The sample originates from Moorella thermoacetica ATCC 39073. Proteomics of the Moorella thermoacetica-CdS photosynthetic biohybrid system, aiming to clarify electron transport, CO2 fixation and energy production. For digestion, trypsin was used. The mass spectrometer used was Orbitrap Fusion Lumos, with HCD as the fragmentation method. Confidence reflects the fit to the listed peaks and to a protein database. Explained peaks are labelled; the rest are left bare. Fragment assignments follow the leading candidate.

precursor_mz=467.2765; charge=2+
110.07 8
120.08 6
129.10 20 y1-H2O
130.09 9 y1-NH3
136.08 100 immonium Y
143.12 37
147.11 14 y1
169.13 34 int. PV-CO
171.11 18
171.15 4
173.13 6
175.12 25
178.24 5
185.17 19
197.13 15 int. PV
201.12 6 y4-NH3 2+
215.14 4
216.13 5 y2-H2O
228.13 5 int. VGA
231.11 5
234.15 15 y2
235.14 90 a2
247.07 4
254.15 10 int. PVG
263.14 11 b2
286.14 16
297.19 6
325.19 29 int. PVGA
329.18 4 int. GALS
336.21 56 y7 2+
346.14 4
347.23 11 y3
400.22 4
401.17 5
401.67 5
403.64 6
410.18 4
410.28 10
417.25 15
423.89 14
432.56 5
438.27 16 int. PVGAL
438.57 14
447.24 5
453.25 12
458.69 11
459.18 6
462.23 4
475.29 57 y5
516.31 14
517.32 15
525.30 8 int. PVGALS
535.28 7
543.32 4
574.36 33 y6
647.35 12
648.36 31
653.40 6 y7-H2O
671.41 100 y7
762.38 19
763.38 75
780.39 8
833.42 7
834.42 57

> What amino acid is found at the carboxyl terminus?
K, that is, lysine.

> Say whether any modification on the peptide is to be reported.
Nope.

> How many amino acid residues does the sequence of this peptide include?
Residues: 9.

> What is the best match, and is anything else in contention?
VYPVGALSK, 99%
Likely co-fragmented peptide: VADMVLER/2 at m/z 466.75, with b2 171.11, y1 175.12, b3 286.14, y3 417.25, y4 516.31, y5 647.35, y6 762.38, y7 833.42